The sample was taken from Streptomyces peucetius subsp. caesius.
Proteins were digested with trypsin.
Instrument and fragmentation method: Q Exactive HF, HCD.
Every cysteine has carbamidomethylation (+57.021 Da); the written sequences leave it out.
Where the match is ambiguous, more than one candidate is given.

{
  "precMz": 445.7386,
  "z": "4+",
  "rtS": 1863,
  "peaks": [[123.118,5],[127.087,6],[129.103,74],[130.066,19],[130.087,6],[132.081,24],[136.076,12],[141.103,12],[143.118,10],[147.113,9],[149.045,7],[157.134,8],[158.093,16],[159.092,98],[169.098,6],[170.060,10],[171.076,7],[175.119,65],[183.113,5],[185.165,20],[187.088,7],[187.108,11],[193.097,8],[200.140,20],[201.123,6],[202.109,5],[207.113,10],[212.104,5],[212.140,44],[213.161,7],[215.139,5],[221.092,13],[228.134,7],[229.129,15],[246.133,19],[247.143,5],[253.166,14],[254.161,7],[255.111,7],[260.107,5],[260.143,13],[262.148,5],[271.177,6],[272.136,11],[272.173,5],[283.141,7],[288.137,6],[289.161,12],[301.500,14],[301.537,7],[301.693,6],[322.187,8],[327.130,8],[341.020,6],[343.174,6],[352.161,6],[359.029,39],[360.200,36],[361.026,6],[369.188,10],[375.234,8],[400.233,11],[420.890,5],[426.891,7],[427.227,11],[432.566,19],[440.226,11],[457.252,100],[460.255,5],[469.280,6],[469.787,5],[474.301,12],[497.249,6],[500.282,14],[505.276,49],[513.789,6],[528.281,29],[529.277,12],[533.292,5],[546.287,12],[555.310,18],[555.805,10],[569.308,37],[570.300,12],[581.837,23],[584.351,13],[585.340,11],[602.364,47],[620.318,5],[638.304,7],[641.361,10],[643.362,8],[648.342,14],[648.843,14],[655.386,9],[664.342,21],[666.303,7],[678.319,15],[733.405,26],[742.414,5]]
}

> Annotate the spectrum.
  175.119 y1 +R
  289.161 y2 +N
  360.200 y3 +A
  457.252 y4 +P
  229.129 y4 2+
  570.300 y9 2+
  528.281 b4
  641.361 b5 +L
  505.276 b8 2+ +PRD
  569.308 b9 2+ +Q
  158.093 y1-NH3
  272.136 y2-NH3
  343.174 y3-NH3
  440.226 y4-NH3
  253.166 b2-NH3
  127.087 b2-NH3 2+
  500.282 a4
  283.141 int PAN
  369.188 int PRD
  497.249 int PRDQ
  159.092 imm. W

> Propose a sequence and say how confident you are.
{"IREELPRDQWPANR": 0.99}

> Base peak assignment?
The ion y4 gives the peak at m/z 457.252; it corresponds to the last 4 residues (PANR), charge 1+.

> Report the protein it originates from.
Siderophore-interacting protein (OGH68_06785, A0ABY6I2I9), residues 73 to 86.

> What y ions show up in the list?
y1, y2, y3, y4 and y9.

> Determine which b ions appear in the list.
b4, b5, b8 and b9.